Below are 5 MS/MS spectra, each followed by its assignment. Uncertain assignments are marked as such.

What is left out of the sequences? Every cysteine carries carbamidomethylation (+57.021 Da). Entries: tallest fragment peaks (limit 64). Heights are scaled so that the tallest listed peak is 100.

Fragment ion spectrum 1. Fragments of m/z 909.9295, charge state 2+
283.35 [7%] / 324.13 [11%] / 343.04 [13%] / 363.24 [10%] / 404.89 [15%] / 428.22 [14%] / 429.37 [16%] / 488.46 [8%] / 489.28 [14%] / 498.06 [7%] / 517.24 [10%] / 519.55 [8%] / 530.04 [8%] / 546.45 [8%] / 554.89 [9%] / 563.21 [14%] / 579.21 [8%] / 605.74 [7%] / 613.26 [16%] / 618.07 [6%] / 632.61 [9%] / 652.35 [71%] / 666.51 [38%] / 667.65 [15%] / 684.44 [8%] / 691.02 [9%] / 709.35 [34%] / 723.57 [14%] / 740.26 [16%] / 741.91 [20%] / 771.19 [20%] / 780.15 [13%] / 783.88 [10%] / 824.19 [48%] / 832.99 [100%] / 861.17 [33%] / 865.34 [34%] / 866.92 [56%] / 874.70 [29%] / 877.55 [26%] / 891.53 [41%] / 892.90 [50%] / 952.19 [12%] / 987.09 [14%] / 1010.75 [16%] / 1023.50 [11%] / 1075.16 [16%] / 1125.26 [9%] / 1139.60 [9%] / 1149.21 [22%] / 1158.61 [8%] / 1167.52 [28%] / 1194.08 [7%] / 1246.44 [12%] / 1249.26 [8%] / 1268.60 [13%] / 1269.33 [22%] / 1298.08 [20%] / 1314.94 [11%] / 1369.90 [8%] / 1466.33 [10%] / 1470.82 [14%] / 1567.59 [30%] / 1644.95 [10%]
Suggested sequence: GPPPTTEEE(+14.02)ASGPPGEPR
Certainty: moderate
Competing matches: GPPPTTEE(+14.02)EASGPPGEPR (very low)
Matched peaks for the leading candidate:
283.35 [7%] ? / 324.13 [11%] ? / 343.04 [13%] ? / 363.24 [10%] ? / 404.89 [15%] ? / 428.22 [14%] ? / 429.37 [16%] ? / 488.46 [8%] ? / 489.28 [14%] ? / 498.06 [7%] ? / 517.24 [10%] ? / 519.55 [8%] ? / 530.04 [8%] ? / 546.45 [8%] ? / 554.89 [9%] ? / 563.21 [14%] ? / 579.21 [8%] ? / 605.74 [7%] ? / 613.26 [16%] ? / 618.07 [6%] ? / 632.61 [9%] ? / 652.35 [71%] y6 / 666.51 [38%] ? / 667.65 [15%] ? / 684.44 [8%] ? / 691.02 [9%] ? / 709.35 [34%] y7 / 723.57 [14%] ? / 740.26 [16%] ? / 741.91 [20%] ? / 771.19 [20%] ? / 780.15 [13%] ? / 783.88 [10%] ? / 824.19 [48%] ? / 832.99 [100%] y16(2+) / 861.17 [33%] ? / 865.34 [34%] ? / 866.92 [56%] ? / 874.70 [29%] ? / 877.55 [26%] ? / 891.53 [41%] ? / 892.90 [50%] ? / 952.19 [12%] ? / 987.09 [14%] ? / 1010.75 [16%] ? / 1023.50 [11%] b10 / 1075.16 [16%] ? / 1125.26 [9%] ? / 1139.60 [9%] y11 / 1149.21 [22%] ? / 1158.61 [8%] ? / 1167.52 [28%] b12 / 1194.08 [7%] ? / 1246.44 [12%] ? / 1249.26 [8%] ? / 1268.60 [13%] y12 / 1269.33 [22%] ? / 1298.08 [20%] ? / 1314.94 [11%] ? / 1369.90 [8%] ? / 1466.33 [10%] ? / 1470.82 [14%] y14 / 1567.59 [30%] y15 / 1644.95 [10%] ?

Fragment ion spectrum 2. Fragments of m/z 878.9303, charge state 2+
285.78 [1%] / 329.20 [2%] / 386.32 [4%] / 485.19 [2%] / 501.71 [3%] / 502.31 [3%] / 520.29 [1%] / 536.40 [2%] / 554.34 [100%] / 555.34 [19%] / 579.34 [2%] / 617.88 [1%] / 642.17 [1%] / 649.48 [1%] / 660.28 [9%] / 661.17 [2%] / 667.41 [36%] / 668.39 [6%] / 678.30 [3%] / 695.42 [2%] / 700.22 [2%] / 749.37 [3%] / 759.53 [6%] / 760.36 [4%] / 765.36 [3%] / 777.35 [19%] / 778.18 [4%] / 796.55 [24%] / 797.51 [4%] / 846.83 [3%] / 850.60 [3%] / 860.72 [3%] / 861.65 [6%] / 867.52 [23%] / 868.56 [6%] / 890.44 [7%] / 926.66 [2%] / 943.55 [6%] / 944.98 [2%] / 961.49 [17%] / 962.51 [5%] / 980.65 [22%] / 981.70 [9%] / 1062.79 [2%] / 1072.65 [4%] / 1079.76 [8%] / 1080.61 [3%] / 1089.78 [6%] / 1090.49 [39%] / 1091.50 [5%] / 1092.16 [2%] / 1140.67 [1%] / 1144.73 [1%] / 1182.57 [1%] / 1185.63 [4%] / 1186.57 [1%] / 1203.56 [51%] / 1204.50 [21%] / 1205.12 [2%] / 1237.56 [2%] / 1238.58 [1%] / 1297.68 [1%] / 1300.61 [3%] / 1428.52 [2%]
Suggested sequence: (+42.01)-NM(+15.99)DTSAVLAEIPAGPGR
Certainty: high
Precursor error: -0.1 ppm; Explained intensity: 86%
Matched peaks:
285.78 [1%] ? / 329.20 [2%] y3 / 386.32 [4%] y4 / 485.19 [2%] ? / 501.71 [3%] ? / 502.31 [3%] b4-18 / 520.29 [1%] ? / 536.40 [2%] ? / 554.34 [100%] y6 / 555.34 [19%] y6 M+1 / 579.34 [2%] ? / 617.88 [1%] ? / 642.17 [1%] ? / 649.48 [1%] ? / 660.28 [9%] b6-18 / 661.17 [2%] ? / 667.41 [36%] y7 / 668.39 [6%] y7 M+1 / 678.30 [3%] b6 / 695.42 [2%] ? / 700.22 [2%] ? / 749.37 [3%] a7 / 759.53 [6%] ? / 760.36 [4%] ? / 765.36 [3%] ? / 777.35 [19%] b7 / 778.18 [4%] b7 M+1 / 796.55 [24%] y8 / 797.51 [4%] y8 M+1 / 846.83 [3%] ? / 850.60 [3%] y9-17 / 860.72 [3%] ? / 861.65 [6%] ? / 867.52 [23%] y9 / 868.56 [6%] y9 M+1 / 890.44 [7%] b8 / 926.66 [2%] ? / 943.55 [6%] b9-18 / 944.98 [2%] ? / 961.49 [17%] b9 / 962.51 [5%] ? / 980.65 [22%] y10 / 981.70 [9%] y10 M+1 / 1062.79 [2%] ? / 1072.65 [4%] ? / 1079.76 [8%] y11 / 1080.61 [3%] y11 M+1 / 1089.78 [6%] ? / 1090.49 [39%] b10 / 1091.50 [5%] b10 M+1 / 1092.16 [2%] ? / 1140.67 [1%] ? / 1144.73 [1%] ? / 1182.57 [1%] ? / 1185.63 [4%] b11-18 / 1186.57 [1%] ? / 1203.56 [51%] b11 / 1204.50 [21%] b11 M+1 / 1205.12 [2%] ? / 1237.56 [2%] ? / 1238.58 [1%] ? / 1297.68 [1%] ? / 1300.61 [3%] b12 / 1428.52 [2%] ?

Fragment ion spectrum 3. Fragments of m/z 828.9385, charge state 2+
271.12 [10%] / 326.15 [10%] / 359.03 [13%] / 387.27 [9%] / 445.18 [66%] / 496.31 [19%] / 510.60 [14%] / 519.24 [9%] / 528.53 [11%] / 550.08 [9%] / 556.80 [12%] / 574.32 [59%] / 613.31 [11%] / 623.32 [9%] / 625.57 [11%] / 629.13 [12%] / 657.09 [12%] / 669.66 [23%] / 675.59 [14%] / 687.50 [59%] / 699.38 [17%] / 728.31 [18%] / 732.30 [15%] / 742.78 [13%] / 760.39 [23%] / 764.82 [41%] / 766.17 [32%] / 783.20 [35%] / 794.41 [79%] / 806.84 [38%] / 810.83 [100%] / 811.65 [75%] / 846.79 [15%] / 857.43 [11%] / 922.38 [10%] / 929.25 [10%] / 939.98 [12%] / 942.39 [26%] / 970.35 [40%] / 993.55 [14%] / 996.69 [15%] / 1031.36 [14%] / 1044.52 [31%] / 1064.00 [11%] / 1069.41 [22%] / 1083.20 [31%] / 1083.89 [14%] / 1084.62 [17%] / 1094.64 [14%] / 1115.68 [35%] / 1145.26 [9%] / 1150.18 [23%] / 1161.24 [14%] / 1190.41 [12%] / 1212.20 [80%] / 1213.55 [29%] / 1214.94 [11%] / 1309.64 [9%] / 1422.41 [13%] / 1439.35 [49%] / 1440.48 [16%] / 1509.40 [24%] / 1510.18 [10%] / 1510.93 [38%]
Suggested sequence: AEVE(+14.02)VADELLENLAK
Certainty: low
Competing matches: AE(+14.02)VEVADELLENLAK (low)
Matched peaks for the leading candidate:
271.12 [10%] ? / 326.15 [10%] ? / 359.03 [13%] ? / 387.27 [9%] ? / 445.18 [66%] y4 / 496.31 [19%] ? / 510.60 [14%] ? / 519.24 [9%] ? / 528.53 [11%] ? / 550.08 [9%] ? / 556.80 [12%] ? / 574.32 [59%] y5 / 613.31 [11%] b6 / 623.32 [9%] ? / 625.57 [11%] ? / 629.13 [12%] ? / 657.09 [12%] ? / 669.66 [23%] ? / 675.59 [14%] ? / 687.50 [59%] y6 / 699.38 [17%] ? / 728.31 [18%] b7 / 732.30 [15%] ? / 742.78 [13%] ? / 760.39 [23%] ? / 764.82 [41%] ? / 766.17 [32%] ? / 783.20 [35%] ? / 794.41 [79%] ? / 806.84 [38%] ? / 810.83 [100%] ? / 811.65 [75%] ? / 846.79 [15%] ? / 857.43 [11%] b8 / 922.38 [10%] ? / 929.25 [10%] y8 / 939.98 [12%] ? / 942.39 [26%] ? / 970.35 [40%] b9 / 993.55 [14%] ? / 996.69 [15%] ? / 1031.36 [14%] ? / 1044.52 [31%] y9 / 1064.00 [11%] ? / 1069.41 [22%] ? / 1083.20 [31%] ? / 1083.89 [14%] ? / 1084.62 [17%] ? / 1094.64 [14%] ? / 1115.68 [35%] y10 / 1145.26 [9%] ? / 1150.18 [23%] ? / 1161.24 [14%] ? / 1190.41 [12%] ? / 1212.20 [80%] ? / 1213.55 [29%] ? / 1214.94 [11%] ? / 1309.64 [9%] b12-17 / 1422.41 [13%] ? / 1439.35 [49%] ? / 1440.48 [16%] ? / 1509.40 [24%] ? / 1510.18 [10%] ? / 1510.93 [38%] b14

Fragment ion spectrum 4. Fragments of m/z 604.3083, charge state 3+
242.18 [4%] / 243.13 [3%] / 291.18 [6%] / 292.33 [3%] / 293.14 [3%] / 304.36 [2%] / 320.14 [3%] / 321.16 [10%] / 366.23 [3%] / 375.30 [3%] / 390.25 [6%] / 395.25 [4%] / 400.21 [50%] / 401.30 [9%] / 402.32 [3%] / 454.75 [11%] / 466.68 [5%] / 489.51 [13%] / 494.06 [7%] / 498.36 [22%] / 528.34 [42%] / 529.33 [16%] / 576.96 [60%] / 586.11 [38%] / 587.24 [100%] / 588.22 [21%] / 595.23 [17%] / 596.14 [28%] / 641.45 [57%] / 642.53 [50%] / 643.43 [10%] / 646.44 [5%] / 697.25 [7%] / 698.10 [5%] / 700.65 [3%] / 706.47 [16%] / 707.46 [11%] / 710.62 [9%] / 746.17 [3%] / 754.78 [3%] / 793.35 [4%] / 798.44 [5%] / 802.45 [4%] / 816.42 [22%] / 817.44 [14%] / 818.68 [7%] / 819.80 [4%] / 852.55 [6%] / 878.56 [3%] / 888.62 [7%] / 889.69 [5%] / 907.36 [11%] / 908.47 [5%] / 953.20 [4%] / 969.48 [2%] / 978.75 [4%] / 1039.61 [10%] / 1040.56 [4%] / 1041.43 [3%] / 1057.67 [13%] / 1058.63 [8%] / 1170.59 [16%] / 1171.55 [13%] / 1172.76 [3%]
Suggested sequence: (+42.01)-DYASHLSPGSIIQPQR
Certainty: moderate
Matched peaks:
242.18 [4%] ? / 243.13 [3%] ? / 291.18 [6%] ? / 292.33 [3%] ? / 293.14 [3%] a2 / 304.36 [2%] ? / 320.14 [3%] ? / 321.16 [10%] b2 / 366.23 [3%] ? / 375.30 [3%] ? / 390.25 [6%] ? / 395.25 [4%] ? / 400.21 [50%] y3 / 401.30 [9%] y3 M+1 / 402.32 [3%] ? / 454.75 [11%] ? / 466.68 [5%] ? / 489.51 [13%] y9-18(2+) / 494.06 [7%] ? / 498.36 [22%] y9(2+) / 528.34 [42%] y4 / 529.33 [16%] ? / 576.96 [60%] b11-18(2+) / 586.11 [38%] b11(2+) / 587.24 [100%] ? / 588.22 [21%] ? / 595.23 [17%] ? / 596.14 [28%] ? / 641.45 [57%] y5 / 642.53 [50%] ? / 643.43 [10%] ? / 646.44 [5%] ? / 697.25 [7%] ? / 698.10 [5%] ? / 700.65 [3%] ? / 706.47 [16%] b13(2+) / 707.46 [11%] ? / 710.62 [9%] y13(2+) / 746.17 [3%] ? / 754.78 [3%] ? / 793.35 [4%] ? / 798.44 [5%] b7-18 / 802.45 [4%] ? / 816.42 [22%] b7 / 817.44 [14%] b7 M+1 / 818.68 [7%] ? / 819.80 [4%] ? / 852.55 [6%] ? / 878.56 [3%] ? / 888.62 [7%] ? / 889.69 [5%] ? / 907.36 [11%] ? / 908.47 [5%] ? / 953.20 [4%] ? / 969.48 [2%] ? / 978.75 [4%] ? / 1039.61 [10%] ? / 1040.56 [4%] ? / 1041.43 [3%] ? / 1057.67 [13%] ? / 1058.63 [8%] ? / 1170.59 [16%] b11 / 1171.55 [13%] b11 M+1 / 1172.76 [3%] ?

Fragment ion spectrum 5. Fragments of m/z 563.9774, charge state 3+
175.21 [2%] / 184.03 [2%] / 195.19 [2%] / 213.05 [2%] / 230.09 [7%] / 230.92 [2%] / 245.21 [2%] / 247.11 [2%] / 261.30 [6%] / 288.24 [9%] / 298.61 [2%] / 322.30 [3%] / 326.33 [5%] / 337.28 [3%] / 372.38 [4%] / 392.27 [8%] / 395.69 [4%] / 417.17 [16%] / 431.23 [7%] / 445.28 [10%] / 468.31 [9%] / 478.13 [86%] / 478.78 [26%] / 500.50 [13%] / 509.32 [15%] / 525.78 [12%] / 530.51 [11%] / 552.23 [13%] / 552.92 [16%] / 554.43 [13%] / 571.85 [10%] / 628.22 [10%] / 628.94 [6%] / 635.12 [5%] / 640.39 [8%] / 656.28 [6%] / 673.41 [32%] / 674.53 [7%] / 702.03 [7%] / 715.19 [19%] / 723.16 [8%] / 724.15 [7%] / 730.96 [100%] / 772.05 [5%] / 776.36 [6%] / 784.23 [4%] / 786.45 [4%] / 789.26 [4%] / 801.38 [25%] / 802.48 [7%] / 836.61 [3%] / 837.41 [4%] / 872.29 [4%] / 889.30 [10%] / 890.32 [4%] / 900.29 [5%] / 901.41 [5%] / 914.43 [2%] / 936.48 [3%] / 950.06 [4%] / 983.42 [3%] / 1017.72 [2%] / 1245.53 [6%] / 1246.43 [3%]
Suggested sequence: TQSKPFSIQE(+14.02)LELR
Certainty: moderate
Competing matches: TQSKPFSIQELE(+14.02)LR (very low)
Matched peaks for the leading candidate:
175.21 [2%] y1 / 184.03 [2%] ? / 195.19 [2%] ? / 213.05 [2%] b2-17 / 230.09 [7%] b2 / 230.92 [2%] ? / 245.21 [2%] ? / 247.11 [2%] ? / 261.30 [6%] ? / 288.24 [9%] y2 / 298.61 [2%] ? / 322.30 [3%] ? / 326.33 [5%] ? / 337.28 [3%] y5(2+) / 372.38 [4%] ? / 392.27 [8%] ? / 395.69 [4%] ? / 417.17 [16%] y3 / 431.23 [7%] ? / 445.28 [10%] b4 or b8(2+) / 468.31 [9%] ? / 478.13 [86%] ? / 478.78 [26%] ? / 500.50 [13%] b9-18(2+) / 509.32 [15%] b9(2+) / 525.78 [12%] ? / 530.51 [11%] y4 or y13(3+) / 552.23 [13%] ? / 552.92 [16%] ? / 554.43 [13%] ? / 571.85 [10%] b10-18(2+) / 628.22 [10%] b11-18(2+) / 628.94 [6%] ? / 635.12 [5%] ? / 640.39 [8%] ? / 656.28 [6%] y5-17 / 673.41 [32%] y5 / 674.53 [7%] y5 M+1 / 702.03 [7%] b12(2+) / 715.19 [19%] ? / 723.16 [8%] ? / 724.15 [7%] ? / 730.96 [100%] y12(2+) / 772.05 [5%] ? / 776.36 [6%] b7 / 784.23 [4%] ? / 786.45 [4%] ? / 789.26 [4%] ? / 801.38 [25%] y6 / 802.48 [7%] y6 M+1 / 836.61 [3%] ? / 837.41 [4%] ? / 872.29 [4%] ? / 889.30 [10%] b8 / 890.32 [4%] b8 M+1 / 900.29 [5%] ? / 901.41 [5%] ? / 914.43 [2%] y7 / 936.48 [3%] ? / 950.06 [4%] ? / 983.42 [3%] ? / 1017.72 [2%] b9 / 1245.53 [6%] ? / 1246.43 [3%] ?

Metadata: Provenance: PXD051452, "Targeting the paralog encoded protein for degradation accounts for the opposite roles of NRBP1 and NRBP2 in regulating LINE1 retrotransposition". Taxon: Homo sapiens. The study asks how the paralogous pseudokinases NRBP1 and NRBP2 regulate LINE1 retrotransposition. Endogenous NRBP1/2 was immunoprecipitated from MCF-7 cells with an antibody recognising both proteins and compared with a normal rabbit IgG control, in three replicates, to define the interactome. The enzyme used for digestion was trypsin. Fragment tolerance: 0.5 m/z.